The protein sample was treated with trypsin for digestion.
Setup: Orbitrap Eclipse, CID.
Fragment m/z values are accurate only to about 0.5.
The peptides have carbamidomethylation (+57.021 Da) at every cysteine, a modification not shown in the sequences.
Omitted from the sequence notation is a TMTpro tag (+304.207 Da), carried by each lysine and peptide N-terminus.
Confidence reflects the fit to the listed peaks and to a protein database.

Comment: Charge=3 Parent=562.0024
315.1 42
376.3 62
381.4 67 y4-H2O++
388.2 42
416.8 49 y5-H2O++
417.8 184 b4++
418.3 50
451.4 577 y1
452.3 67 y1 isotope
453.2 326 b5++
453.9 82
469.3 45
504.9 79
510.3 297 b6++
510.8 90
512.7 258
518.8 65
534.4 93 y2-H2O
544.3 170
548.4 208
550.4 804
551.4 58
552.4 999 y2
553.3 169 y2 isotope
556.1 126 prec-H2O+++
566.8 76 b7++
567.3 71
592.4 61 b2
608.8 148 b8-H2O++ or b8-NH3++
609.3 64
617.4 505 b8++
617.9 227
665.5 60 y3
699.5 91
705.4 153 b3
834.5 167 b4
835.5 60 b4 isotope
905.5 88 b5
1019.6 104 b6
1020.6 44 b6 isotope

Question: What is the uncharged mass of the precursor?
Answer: First m/z − 1.00728, then × 3: 1682.985 Da.

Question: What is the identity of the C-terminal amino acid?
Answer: K, lysine.

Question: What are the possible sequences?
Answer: TWIEANLTK
Assignment confidence: confident, 99%

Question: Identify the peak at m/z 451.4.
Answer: At m/z 451.4: y1, corresponding to the last residue (K), charge 1+.

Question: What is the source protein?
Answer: Protein translocase subunit SecY (secY, A0A291QEF6), residues 304 to 312.

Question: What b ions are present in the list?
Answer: b2, b3, b4, b5, b6, b7 and b8.

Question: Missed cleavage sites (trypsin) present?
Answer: It has none.